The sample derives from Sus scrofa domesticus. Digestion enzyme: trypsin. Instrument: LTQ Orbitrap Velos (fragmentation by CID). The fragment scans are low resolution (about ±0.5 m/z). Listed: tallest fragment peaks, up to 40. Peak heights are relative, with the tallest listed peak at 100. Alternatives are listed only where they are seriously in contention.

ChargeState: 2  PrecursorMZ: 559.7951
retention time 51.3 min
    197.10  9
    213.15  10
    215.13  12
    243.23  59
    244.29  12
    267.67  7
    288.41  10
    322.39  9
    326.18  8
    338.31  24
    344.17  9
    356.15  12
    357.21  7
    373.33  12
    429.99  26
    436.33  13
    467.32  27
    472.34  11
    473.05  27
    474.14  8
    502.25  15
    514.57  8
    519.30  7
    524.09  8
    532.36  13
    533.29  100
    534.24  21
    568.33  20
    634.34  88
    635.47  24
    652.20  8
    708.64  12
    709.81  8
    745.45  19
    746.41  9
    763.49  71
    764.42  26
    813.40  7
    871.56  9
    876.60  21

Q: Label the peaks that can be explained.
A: y(2) +FR (322.39), y(3) +N (436.33), y(4) +P (533.29), y(5) +T (634.34), y(6) +E (763.49), y(7) +L (876.60), b(2) +EL (243.23), b(3) +L (356.15), y(6)-H2O (745.45), b(3)-H2O (338.31), b(4)-H2O (467.32), b(5)-H2O (568.33), a(2) (215.13), y(4) M+1 (534.24), y(5) M+1 (635.47), y(6)-H2O M+1 (746.41), y(6) M+1 (764.42)

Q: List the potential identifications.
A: ELLETPNFR
Est. probability: 0.99

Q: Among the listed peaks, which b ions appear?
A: b2 and b3.